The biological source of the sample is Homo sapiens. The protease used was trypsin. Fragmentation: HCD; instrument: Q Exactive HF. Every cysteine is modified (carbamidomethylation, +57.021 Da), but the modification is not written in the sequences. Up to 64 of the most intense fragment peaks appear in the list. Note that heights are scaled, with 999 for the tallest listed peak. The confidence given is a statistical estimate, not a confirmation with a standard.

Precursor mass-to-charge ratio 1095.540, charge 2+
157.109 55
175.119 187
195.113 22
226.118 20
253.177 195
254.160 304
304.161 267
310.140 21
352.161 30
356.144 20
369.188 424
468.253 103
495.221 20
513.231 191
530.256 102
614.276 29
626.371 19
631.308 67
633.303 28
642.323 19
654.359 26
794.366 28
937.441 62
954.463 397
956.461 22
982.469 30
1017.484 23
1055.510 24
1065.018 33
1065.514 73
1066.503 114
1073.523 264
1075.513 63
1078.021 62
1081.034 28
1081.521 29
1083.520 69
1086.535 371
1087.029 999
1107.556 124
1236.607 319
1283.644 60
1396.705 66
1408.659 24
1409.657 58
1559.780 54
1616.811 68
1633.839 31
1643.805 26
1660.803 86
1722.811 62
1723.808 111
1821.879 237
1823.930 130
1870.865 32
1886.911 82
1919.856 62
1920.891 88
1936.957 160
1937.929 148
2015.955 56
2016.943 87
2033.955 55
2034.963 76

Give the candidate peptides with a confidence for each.
RPDVSVQGDEVTLYTPEER
P(correct): 0.99

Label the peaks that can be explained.
y1-H2O (157.11), y1 (175.12), b2 (254.16), y2 (304.16), b3-NH3 (352.16), int(PEE) (356.14), b3 (369.19), b4 (468.25), y4-NH3 (513.23), y4 (530.26), y5-NH3 (614.28), y5 (631.31), b12-H2O(2+) (633.30), b12(2+) (642.32), b6 (654.36), y6 (794.37), b9-NH3 (937.44), b9 (954.46), y18(2+) (1017.48), precursor-H2O(2+) (1086.54), precursor-NH3(2+) (1087.03), y9 (1107.56), y10 (1236.61), b13 (1396.71), y12 (1408.66), b14 (1559.78), b15-NH3 (1643.81), b15 (1660.80), y15 (1722.81), y15 M+1 (1723.81), y16 (1821.88), b17 (1886.91), b18 (2015.96), y18-NH3 (2016.94), y18 (2033.96), y18 M+1 (2034.96)